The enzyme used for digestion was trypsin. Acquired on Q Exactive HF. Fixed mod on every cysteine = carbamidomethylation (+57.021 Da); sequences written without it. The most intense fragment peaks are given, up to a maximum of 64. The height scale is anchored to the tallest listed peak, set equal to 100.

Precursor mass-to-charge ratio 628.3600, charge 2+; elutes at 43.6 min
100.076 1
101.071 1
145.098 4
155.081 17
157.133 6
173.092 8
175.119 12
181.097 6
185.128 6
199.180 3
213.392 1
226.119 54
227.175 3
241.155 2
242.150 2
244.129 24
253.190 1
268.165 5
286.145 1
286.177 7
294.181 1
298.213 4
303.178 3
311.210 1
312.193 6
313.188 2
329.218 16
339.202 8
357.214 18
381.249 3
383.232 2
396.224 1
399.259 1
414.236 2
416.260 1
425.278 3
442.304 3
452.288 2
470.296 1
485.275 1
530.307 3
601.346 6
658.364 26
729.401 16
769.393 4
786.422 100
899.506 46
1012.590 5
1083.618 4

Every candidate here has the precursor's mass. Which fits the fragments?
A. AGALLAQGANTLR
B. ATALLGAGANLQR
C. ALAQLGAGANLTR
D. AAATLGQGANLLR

The answer is B.

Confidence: 99%
Fragment ions: 101.071 [imm. Q], 145.098 [a2], 155.081 [b2-H2O], 157.133 [int AL-CO], 173.092 [b2], 175.119 [y1], 185.128 [int AL], 199.180 [int LL-CO], 226.119 [b3-H2O], 227.175 [int LL], 242.150 [int LQ], 244.129 [b3], 268.165 [int TAL-H2O], 286.177 [int TAL], 298.213 [int ALL], 303.178 [y2], 329.218 [a4], 339.202 [b4-H2O], 357.214 [b4], 399.259 [int TALL], 416.260 [y3], 442.304 [a5], 452.288 [b5-H2O], 470.296 [b5], 530.307 [y4], 601.346 [y5], 658.364 [y6], 729.401 [y7], 769.393 [y8-NH3], 786.422 [y8], 899.506 [y9], 1012.590 [y10], 1083.618 [y11]